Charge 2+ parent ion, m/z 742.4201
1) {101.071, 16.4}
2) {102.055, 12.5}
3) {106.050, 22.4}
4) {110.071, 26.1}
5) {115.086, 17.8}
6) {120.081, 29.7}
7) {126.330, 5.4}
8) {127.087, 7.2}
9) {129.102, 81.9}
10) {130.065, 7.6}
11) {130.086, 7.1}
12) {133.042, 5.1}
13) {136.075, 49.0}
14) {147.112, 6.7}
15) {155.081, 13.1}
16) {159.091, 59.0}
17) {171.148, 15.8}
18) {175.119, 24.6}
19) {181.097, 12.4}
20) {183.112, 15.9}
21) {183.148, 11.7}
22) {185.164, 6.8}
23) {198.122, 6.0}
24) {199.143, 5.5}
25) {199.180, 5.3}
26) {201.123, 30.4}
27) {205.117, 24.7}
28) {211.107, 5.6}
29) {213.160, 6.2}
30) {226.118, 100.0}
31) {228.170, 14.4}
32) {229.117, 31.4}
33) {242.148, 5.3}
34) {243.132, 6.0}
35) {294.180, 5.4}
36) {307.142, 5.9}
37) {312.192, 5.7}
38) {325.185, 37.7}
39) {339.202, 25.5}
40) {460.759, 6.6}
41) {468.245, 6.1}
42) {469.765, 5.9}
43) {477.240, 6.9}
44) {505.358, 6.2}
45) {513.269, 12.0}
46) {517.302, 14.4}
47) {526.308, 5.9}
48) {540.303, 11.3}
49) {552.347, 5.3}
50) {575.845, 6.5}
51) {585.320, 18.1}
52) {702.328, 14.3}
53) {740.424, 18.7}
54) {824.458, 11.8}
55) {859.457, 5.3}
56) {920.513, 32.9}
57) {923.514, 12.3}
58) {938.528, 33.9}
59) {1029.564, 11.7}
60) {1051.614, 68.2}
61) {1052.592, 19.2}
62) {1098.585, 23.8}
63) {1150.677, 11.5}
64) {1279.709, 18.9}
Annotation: 106.05 (y1), 205.12 (y2), 228.17 (b2), 552.35 (b5), 740.42 (b7), 938.53 (b9), 469.77 (b9++), 1051.61 (b10), 526.31 (b10++), 1150.68 (b11), 575.85 (b11++), 1279.71 (b12), 920.51 (b9-H2O), 460.76 (b9-H2O++), 517.30 (b10-H2O++), 294.18 (internal-PTL-H2O), 312.19 (internal-PTL), 325.19 (internal-VPQ), 540.30 (internal-PTLVE), 101.07 (imm Q), 102.06 (imm E)
Suggested sequence: KVPQVSTPTLVEVS (99%)
Theoretical neutral mass: 1482.8294 Da
Bond coverage: 8 of 13
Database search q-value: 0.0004
Neutral mass: 1482.826 Da
Peptide ends: one end was not made by the enzyme

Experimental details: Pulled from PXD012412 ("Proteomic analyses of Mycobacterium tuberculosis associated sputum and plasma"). Species in the dataset: Mycobacterium tuberculosis and Homo sapiens. Proteins digested by filter-aided sample preparation (FASP) with trypsin; shotgun LC-MS/MS on an Ultimate 3000 nano-LC coupled to a Q Exactive mass spectrometer, data-dependent acquisition. For digestion, trypsin was used. MS instrument: Q Exactive | fragmentation: HCD.